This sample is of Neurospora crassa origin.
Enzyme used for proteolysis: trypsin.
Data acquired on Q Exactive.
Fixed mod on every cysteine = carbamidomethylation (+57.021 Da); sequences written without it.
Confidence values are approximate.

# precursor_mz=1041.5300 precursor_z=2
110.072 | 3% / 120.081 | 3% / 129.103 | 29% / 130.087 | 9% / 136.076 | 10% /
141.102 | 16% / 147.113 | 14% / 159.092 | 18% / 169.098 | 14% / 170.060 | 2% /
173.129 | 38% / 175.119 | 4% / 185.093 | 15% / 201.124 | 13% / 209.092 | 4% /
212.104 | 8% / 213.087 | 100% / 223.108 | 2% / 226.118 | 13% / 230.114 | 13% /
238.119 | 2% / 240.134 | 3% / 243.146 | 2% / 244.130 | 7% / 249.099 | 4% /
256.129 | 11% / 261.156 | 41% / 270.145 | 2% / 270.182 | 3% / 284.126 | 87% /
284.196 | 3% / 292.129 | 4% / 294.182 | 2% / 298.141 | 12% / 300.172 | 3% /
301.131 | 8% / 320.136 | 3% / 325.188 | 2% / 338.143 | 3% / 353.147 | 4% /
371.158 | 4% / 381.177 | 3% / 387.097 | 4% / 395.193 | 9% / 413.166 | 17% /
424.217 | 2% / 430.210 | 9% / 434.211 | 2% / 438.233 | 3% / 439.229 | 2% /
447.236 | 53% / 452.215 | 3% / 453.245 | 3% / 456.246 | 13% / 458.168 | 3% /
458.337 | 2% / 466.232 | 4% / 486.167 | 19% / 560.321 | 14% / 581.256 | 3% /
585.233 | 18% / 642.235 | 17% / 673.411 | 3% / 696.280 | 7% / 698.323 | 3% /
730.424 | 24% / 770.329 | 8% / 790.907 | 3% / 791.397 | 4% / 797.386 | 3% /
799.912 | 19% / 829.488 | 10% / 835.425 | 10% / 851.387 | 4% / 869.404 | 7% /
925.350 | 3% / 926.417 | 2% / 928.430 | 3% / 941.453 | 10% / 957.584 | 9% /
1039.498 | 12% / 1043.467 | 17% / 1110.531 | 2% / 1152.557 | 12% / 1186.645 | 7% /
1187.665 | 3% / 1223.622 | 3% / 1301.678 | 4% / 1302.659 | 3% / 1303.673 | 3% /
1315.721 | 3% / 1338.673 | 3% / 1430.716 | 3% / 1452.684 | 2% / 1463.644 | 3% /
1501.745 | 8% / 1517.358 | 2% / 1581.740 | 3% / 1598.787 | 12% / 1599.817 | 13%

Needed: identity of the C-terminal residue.
Residue: lysine (K).

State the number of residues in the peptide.
Peptide length = 19 residues.

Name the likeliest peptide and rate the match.
SLPDAPAEDNDKVGLIWNK
Estimated confidence: 99%

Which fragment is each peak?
{"147.113": "y1", "261.156": "y2", "447.236": "y3", "560.321": "y4", "673.411": "y5", "730.424": "y6", "829.488": "y7", "957.584": "y8", "1186.645": "y10", "1301.678": "y11", "1430.716": "y12", "1501.745": "y13", "1598.787": "y14", "799.912": "y14(2+)", "835.425": "y15(2+)", "941.453": "y17(2+)", "201.124": "b2", "129.103": "y1-H2O", "130.087": "y1-NH3", "243.146": "y2-H2O", "244.130": "y2-NH3", "430.210": "y3-NH3", "790.907": "y14-H2O(2+)", "791.397": "y14-NH3(2+)", "395.193": "b4-H2O", "466.232": "b5-H2O", "173.129": "a2", "270.182": "a3", "240.134": "int(APA)", "284.196": "int(GLI)", "298.141": "int(PAE)", "381.177": "int(PDAP)", "413.166": "int(PAED)", "452.215": "int(PDAPA)", "581.256": "int(PDAPAE)", "642.235": "int(PAEDND)", "159.092": "immonium W"}

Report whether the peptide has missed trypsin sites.
Count: 1. Location: after K12.

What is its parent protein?
MYG1 protein (NCU03859, Q7RW75), residues 124 to 142.

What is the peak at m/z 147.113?
m/z 147.113 is assigned as y1, that is, the last residue (K), charge 1+.